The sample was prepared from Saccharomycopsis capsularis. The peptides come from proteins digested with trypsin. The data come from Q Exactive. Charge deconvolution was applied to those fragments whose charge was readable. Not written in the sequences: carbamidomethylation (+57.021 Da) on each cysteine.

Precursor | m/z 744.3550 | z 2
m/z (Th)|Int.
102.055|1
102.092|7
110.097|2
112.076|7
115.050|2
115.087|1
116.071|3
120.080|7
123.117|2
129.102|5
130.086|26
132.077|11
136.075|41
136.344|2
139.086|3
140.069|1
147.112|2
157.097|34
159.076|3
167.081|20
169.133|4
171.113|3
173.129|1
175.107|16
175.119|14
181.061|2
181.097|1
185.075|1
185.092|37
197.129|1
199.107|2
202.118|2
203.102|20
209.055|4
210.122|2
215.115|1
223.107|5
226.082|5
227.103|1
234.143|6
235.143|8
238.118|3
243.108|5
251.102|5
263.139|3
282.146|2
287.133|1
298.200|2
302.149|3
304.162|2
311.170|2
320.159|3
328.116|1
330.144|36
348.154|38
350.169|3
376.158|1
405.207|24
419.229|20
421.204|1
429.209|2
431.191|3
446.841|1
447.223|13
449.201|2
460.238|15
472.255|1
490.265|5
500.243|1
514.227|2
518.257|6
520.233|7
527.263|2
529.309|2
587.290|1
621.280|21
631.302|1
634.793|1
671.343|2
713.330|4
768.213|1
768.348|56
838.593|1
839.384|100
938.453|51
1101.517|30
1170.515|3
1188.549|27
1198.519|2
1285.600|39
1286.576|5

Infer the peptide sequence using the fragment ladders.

For precursor m/z 744.3550 and charge 2+: neutral mass 1486.695 Da.

Start at 19.018 (water plus a proton) and follow the y series from the C-terminus:
y1 175.119: +156.101 = R
y2 304.162: +129.043 = E
y3 405.207: +101.045 = T
y4 520.233: +115.026 = D
y5 621.280: +101.047 = T
y6 768.348: +147.068 = F
y 1101.517: +333.169 = a gap, left open
y 1188.549: +87.032 = S
y 1285.600: +97.051 = P
Subtract the last y ion from the whole peptide (MH+): 202.10 = perhaps T + T

The steps fix [gap 202.10]PS[gap 333.169]FTDTER, where a mass stands for residues that they leave open.

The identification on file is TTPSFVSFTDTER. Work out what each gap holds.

TT accounts for the 202.10 gap (calc. 202.095).
FVS accounts for the 333.169 gap (calc. 333.169).
Peptide mass: 1486.694 Da (calculated).

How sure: firm
Fragment assignments:
E immonium 102.055
F immonium 120.080
a2 175.107
y1 175.119
b2-H2O 185.092
b2 203.102
b3-H2O 282.146
y2-NH3 287.133
y2 304.162
y3 405.207
int. SFVS 421.204
int. PSFVS 518.257
y4 520.233
y5 621.280
y11-NH3++ 634.793
y6 768.348
y9 1101.517
y10 1188.549
y11 1285.600